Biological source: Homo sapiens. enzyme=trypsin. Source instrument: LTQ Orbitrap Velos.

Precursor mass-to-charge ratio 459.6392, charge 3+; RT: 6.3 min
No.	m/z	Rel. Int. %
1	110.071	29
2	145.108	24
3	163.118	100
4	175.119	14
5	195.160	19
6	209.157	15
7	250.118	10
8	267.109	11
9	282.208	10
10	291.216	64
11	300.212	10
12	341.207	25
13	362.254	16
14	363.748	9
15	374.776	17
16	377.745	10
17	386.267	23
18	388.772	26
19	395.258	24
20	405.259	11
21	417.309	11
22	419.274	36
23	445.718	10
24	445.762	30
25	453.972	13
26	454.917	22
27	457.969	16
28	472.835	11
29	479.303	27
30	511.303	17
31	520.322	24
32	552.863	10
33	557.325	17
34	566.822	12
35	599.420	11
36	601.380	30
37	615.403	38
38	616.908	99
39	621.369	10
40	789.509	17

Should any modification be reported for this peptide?
Yes. Reportable: an iTRAQ 4-plex tag on the N-terminus, an iTRAQ 4-plex tag on K1, an iTRAQ 4-plex tag on K3 and an iTRAQ 4-plex tag on K7.

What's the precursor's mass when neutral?
Multiplying (m/z − 1.00728) by 3 gives a neutral mass of 1375.896 Da.

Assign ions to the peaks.
291.216 is y1 | 405.259 is y2 | 601.380 is y4 | 417.309 is b1 | 209.157 is b1²⁺ | 388.772 is b3²⁺

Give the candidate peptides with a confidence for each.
{"[iTRAQ4plex]-K[iTRAQ4plex]SK[iTRAQ4plex]PVNK[iTRAQ4plex]": "highly likely"}

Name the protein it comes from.
Small nuclear ribonucleoprotein Sm D2 (SNRPD2, P62316), residues 86 to 92.

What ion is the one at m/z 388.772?
For m/z 388.772, the assignment is b3²⁺: the first 3 residues (KSK), charge 2+.